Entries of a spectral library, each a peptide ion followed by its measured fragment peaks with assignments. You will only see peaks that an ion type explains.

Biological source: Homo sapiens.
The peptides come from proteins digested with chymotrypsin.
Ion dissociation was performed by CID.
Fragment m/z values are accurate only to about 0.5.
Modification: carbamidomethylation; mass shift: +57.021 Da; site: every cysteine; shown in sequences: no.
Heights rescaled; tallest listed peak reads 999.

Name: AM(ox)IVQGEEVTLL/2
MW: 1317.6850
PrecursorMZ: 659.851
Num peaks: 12
431.26 131 b4
559.26 249 b5
574.36 255 y5
650.73 999 precursor-H2O++
745.39 364 b7
760.46 223 y7
874.42 158 b8
888.45 305 y8
973.45 258 b9
1056.46 206 b10-H2O
1074.50 246 b10
1075.48 155 b10 iso1
Probability correct: 99%

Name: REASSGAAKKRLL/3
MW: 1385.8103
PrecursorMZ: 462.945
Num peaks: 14
364.87 128 y6++
401.31 97 y3
428.32 999 y8++
457.19 409 precursor-H2O+++
529.37 408 y4
530.39 90 y4 iso1
551.43 99 y11++
588.28 133 b6
657.52 141 y5
658.43 55 y5 iso1
659.28 162 b7
728.54 70 y6
730.43 212 b8
731.32 73 b8 iso1
Probability correct: 99%

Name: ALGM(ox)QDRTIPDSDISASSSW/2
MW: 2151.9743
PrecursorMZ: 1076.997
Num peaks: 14
624.32 50 y6
737.33 54 y7
889.42 61 b8
1002.50 999 b9
1003.50 167 b9 iso1
1133.52 59 y11-H2O
1151.50 726 y11
1152.44 137 y11 iso1
1214.58 73 b11
1301.61 53 b12
1416.56 60 b13
1529.72 168 b14
1616.74 48 b15
1687.77 90 b16
Probability correct: 99%

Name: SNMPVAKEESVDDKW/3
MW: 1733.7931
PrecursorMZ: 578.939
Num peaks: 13
202.11 99 b2
333.13 92 b3 or y2
537.40 50 b10++
563.28 95 y4
603.86 29 y10++
662.22 144 y5
692.92 85 b13-H2O++ or y12-H2O++
702.07 999 y12++ or b13++
749.36 56 y6
766.08 43 b14++
767.59 254 y13++
969.49 168 b9-NH3
970.45 40 b9-NH3 iso1
Probability correct: 99%

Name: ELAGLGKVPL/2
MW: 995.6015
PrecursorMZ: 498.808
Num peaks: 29
215.15 46 a2
229.15 802 y2
243.13 61 b2
296.19 32 b3-H2O
314.09 37 b3
328.25 68 y3
353.19 74 b4-H2O
371.10 27 b4
433.23 154 b9++
438.28 89 y4-H2O
439.39 29 y4-H2O iso1
466.36 206 b5-H2O
467.35 27 b5-H2O iso1
484.27 248 b5
485.14 41 b5 iso1
489.70 332 precursor-H2O++
513.31 575 y5
514.31 86 y5 iso1
523.27 34 b6-H2O
626.43 80 y6
651.36 30 b7-H2O
669.35 55 b7
683.44 130 y7
684.35 39 y7 iso1
750.46 562 b8-H2O
754.43 187 y8
755.44 35 y8 iso1
768.44 999 b8
769.42 234 b8 iso1
Probability correct: 99%

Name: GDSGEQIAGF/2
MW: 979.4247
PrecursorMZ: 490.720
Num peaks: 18
166.12 222 y1
223.13 377 y2
294.16 363 y3
407.28 561 y4
408.27 88 y4 iso1
428.24 140 b5-H2O
446.16 851 b5
447.18 134 b5 iso1
481.52 582 precursor-H2O++
535.34 999 y5
536.31 155 y5 iso1
574.18 506 b6
575.21 87 b6 iso1
687.29 558 b7
688.32 85 b7 iso1
758.32 588 b8
759.32 104 b8 iso1
815.37 194 b9
Probability correct: 99%